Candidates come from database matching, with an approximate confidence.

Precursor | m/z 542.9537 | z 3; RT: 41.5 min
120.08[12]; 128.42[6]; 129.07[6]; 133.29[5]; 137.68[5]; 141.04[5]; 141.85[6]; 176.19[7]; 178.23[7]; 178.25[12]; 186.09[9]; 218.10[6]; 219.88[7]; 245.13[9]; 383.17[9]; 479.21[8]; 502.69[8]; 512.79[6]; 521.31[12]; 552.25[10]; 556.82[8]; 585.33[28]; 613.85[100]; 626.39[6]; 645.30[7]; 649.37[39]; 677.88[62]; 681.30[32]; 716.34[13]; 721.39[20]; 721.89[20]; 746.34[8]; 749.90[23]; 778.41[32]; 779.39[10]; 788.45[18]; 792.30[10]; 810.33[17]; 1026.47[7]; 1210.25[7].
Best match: AGGSGAGGAPRPPPPAGPR
Est. probability: 0.99
Alternatives: none
Elemental formula: C69H111N25O21 | Cleavages seen: 10 of 18 | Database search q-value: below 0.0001 | Protein: Thioredoxin domain-containing protein (CELE_Y55F3AR.2, Q9N357) | Protein positions: 224-242 | Organism: Caenorhabditis elegans | Precursor neutral mass: 1625.839 Da
Peak annotations: 788.45 = y8 | 521.31 = y10++ +PR | 556.82 = y11++ +A | 585.33 = y12++ +G | 613.85 = y13++ +G | 649.37 = y14++ +A | 677.88 = y15++ +G | 721.39 = y16++ +S | 749.90 = y17++ +G | 778.41 = y18++ +G | 129.07 = b2 +AG | 186.09 = b3 +G | 512.79 = y10-NH3++ | 383.17 = b6-H2O | 721.89 = y16++ iso1

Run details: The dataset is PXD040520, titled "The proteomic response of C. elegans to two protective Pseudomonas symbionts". Taxonomy: Caenorhabditis elegans. The study asks how two protective Pseudomonas isolates from the natural C. elegans microbiota change the host proteome. Wild-type worms were raised on peptone-free medium plates with lawns of P. lurida MYb11, P. fluorescens MYb115 or the control E. coli OP50, and were harvested as young adults, with four biological replicates per diet. The sample: material: whole body; genotype: wild type; treatment: Pseudomonas lurida MYb11; time: 12 h post L4 (young adult); medium: peptone-free medium plates. The proteins were cleaved with trypsin. Fragmentation was carried out by HCD, with Orbitrap Fusion Lumos as the instrument.